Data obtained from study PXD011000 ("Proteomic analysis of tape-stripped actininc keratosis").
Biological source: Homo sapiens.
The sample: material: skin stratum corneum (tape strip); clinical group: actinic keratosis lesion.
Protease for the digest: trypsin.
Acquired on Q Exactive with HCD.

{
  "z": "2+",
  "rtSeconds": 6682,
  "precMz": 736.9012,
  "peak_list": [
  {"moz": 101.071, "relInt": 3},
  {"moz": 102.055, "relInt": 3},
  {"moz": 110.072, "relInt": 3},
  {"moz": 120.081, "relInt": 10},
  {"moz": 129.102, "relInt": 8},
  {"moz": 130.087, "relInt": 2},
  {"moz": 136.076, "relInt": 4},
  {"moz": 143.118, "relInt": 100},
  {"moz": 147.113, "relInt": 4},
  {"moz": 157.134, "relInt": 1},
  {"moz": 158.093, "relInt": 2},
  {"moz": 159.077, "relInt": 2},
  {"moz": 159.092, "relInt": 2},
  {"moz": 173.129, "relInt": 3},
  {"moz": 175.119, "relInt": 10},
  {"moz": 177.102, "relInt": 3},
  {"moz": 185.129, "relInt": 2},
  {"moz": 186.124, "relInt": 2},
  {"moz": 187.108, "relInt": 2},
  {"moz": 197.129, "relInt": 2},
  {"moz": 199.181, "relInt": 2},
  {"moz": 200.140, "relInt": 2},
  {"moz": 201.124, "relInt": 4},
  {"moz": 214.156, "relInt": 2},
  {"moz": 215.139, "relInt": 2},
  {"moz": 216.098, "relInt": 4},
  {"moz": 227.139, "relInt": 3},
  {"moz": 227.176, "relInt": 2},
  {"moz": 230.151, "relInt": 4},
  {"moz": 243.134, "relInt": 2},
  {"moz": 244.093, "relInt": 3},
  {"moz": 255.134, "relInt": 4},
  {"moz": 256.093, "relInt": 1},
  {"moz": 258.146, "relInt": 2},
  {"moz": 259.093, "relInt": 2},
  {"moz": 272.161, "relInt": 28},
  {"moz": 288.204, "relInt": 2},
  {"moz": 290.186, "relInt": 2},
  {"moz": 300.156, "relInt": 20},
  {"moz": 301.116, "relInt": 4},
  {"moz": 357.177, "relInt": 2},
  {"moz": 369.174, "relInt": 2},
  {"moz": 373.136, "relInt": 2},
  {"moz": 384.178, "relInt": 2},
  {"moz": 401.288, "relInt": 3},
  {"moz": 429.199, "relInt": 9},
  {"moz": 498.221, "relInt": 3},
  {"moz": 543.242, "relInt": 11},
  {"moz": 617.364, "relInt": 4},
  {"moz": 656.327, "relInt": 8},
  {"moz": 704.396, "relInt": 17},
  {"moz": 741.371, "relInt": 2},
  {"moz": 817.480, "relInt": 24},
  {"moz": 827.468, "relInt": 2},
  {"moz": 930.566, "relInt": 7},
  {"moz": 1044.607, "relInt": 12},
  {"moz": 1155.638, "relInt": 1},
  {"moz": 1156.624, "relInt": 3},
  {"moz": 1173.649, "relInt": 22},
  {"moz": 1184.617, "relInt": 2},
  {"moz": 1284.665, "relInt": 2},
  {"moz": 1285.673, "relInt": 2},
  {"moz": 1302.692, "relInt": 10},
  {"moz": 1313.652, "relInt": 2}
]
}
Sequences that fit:
#1 (+57.02)-IEENILSSELLR, leaning, 80%
#2 other, doubtful, 20%
Neutral mass: 1471.788 Da
Annotation: y1 175.119, y2 288.204, y3 401.288, y5 617.364, y6 704.396, y7 817.480, y8 930.566, y9 1044.607, y10 1173.649, y11 1302.692, b2 300.156, b3 429.199, b4 543.242, b5 656.327, y1-NH3 158.093, y10-H2O 1155.638, y10-NH3 1156.624, y11-NH3 1285.673, a1 143.118, a2 272.161, LS-CO internal 173.129, IL-CO internal 199.181, LS internal 201.124, EL-CO internal 215.139, EN-CO internal 216.098, IL internal 227.176, EL internal 243.134, EN internal 244.093, EE internal 259.093, ENI internal 357.177, EEN internal 373.136, E immonium 102.055